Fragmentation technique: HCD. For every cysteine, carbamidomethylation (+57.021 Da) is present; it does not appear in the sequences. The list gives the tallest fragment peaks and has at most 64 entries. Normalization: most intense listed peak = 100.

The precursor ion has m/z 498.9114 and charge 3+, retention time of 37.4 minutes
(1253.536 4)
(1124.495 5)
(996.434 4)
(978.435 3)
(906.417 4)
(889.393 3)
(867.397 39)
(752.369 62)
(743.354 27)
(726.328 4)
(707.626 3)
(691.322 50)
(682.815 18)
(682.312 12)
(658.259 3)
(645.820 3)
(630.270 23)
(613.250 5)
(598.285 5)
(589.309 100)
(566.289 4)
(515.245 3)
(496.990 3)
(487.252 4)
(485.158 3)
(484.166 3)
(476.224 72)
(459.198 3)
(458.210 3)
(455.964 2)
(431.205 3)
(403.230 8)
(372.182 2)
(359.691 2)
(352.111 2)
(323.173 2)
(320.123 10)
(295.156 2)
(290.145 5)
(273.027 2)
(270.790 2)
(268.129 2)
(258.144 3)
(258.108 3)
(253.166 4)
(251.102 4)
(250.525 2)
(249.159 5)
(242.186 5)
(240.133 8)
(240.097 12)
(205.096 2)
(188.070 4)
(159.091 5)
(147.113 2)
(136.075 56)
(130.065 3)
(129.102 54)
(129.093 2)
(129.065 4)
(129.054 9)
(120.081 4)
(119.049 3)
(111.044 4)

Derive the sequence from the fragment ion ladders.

The 3+ precursor ion, m/z 498.9114, has neutral mass 1493.712 Da.

The y ions, taken from the C-terminus, build up from water plus a proton (19.018):
y1 205.096: +186.078 = W
y2 320.123: +115.027 = D
y3 476.224: +156.101 = R
y4 589.309: +113.085 = L/I
y5 752.369: +163.060 = Y
y6 867.397: +115.028 = D
y7 996.434: +129.037 = E
y8 1124.495: +128.061 = Q
y9 1253.536: +129.041 = E
From the final y ion to the whole peptide (MH+): 241.18 = possibly K + L/I

b ions read from the N-terminal end; the starting point is a proton (1.007):
b2 242.186: +241.179 = possibly K + L/I
b 743.354: +501.168 = residues left unassigned
b 906.417: +163.063 = Y

These steps get as far as <241.179>EQEDYLRDW, leaving the gaps open. Any L could be I.

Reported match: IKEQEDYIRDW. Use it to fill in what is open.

241.179 Da is IK, whose residues add up to 241.179.
Peptide mass: 1493.715 Da (calculated).

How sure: 99%
Marked peaks:
| m/z | ion |
|---|---|
| 205.10 | y1 |
| 320.12 | y2 |
| 476.22 | y3 |
| 589.31 | y4 |
| 295.16 | y4^2 |
| 752.37 | y5 |
| 867.40 | y6 |
| 996.43 | y7 |
| 1124.50 | y8 |
| 1253.54 | y9 |
| 691.32 | y10^2 |
| 242.19 | b2 |
| 743.35 | b6 |
| 372.18 | b6^2 |
| 906.42 | b7 |
| 645.82 | b10^2 |
| 458.21 | y3-H2O |
| 459.20 | y3-NH3 |
| 978.44 | y7-H2O |
| 682.31 | y10-H2O^2 |
| 726.33 | b6-NH3 |
| 889.39 | b7-NH3 |
| 240.10 | internal EQ-H2O |
| 240.13 | internal KE-H2O |
| 258.11 | internal EQ |
| 258.14 | internal KE |
| 515.25 | internal KEQE |
| 136.08 | immonium Y |
| 159.09 | immonium W |
| 682.82 | y10-H2O^2 isotope |